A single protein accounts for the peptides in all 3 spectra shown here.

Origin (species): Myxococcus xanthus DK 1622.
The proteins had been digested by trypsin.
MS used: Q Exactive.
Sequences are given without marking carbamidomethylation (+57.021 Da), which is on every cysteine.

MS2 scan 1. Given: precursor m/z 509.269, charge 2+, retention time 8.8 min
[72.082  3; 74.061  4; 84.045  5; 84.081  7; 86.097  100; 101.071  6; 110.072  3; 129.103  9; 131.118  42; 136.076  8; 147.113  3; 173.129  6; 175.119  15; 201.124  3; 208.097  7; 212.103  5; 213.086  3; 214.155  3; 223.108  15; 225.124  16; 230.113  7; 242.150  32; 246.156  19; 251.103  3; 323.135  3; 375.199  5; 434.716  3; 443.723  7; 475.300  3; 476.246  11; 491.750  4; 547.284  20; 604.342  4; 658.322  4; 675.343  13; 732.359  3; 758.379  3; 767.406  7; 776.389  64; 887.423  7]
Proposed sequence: LQTQATEAR
Est. probability: 0.99
Marked peaks: 86.097 [imm. L/I]; 776.389 [y7]; 242.150 [b2]; 547.284 [y5]; 246.156 [y2]; 225.124 [b2-NH3]; 175.119 [y1]; 675.343 [y6]; 476.246 [y4]; 887.423 [y8-NH3]; 443.723 [y8-H2O²⁺]; 230.113 [y4-NH3²⁺]; 101.071 [imm. Q]; 84.045 [imm. E-H2O]; 375.199 [y3]; 74.061 [imm. T]; 658.322 [y6-NH3]; 214.155 [a2]; 758.379 [y7-H2O]

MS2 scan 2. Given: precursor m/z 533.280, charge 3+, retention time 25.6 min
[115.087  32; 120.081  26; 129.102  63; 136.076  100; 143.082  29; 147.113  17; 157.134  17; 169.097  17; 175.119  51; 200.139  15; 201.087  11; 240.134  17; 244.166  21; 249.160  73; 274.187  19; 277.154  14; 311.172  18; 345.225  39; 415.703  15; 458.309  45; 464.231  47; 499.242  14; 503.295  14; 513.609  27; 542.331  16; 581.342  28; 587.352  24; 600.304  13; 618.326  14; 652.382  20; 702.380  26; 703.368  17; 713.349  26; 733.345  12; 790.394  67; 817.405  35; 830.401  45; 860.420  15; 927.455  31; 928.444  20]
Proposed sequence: AAAKPAAAEDDELAVR
Est. probability: 0.99
Marked peaks: 175.119 [y1]; 458.309 [y4]; 345.225 [y3]; 817.405 [y7]; 115.087 [a2]; 143.082 [b2]; 581.342 [b7]; 702.380 [y6]; 587.352 [y5]; 928.444 [y8-H2O]; 652.382 [b8]; 274.187 [y2]; 311.172 [int(PAAA)]; 240.134 [int(PAA)]

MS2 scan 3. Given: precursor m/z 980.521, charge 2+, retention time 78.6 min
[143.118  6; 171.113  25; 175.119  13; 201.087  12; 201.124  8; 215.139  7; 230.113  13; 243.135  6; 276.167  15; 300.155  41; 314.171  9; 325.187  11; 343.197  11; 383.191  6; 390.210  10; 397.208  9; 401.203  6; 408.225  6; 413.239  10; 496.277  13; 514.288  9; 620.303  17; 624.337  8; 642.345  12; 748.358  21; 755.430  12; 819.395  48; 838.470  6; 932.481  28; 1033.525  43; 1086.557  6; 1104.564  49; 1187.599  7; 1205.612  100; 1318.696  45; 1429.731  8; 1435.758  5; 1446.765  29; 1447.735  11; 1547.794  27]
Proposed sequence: VAELTQLTATLAQTENTR
Est. probability: 0.99
Marked peaks: 1205.612 [y11]; 1104.564 [y10]; 819.395 [y7]; 1318.696 [y12]; 1033.525 [y9]; 300.155 [b3]; 1446.765 [y13]; 932.481 [y8]; 1547.794 [y14]; 171.113 [b2]; 748.358 [y6]; 620.303 [y5]; 276.167 [y2]; 496.277 [b5-H2O]; 175.119 [y1]; 230.113 [int(TQ)]; 755.430 [b7]; 642.345 [b6]; 201.087 [int(AE)]; 343.197 [int(LTQ)]; 325.187 [int(LTQ-H2O)]; 413.239 [b4]; 390.210 [y3]; 514.288 [b5]; 314.171 [int(AEL)]; 624.337 [b6-H2O]; 1429.731 [y13-NH3]; 215.139 [int(LT)]; 1187.599 [y11-H2O]; 243.135 [int(EL)]; 838.470 [b8-H2O]; 1086.557 [y10-H2O]; 143.118 [a2]

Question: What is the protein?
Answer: Adventurous-gliding motility protein Z (aglZ, Q1D823).

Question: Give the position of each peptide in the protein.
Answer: VAELTQLTATLAQTENTR (966-983), LQTQATEAR (1054-1062), AAAKPAAAEDDELAVR (1301-1316).

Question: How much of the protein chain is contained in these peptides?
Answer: 3% of the sequence (43 out of 1395 residues).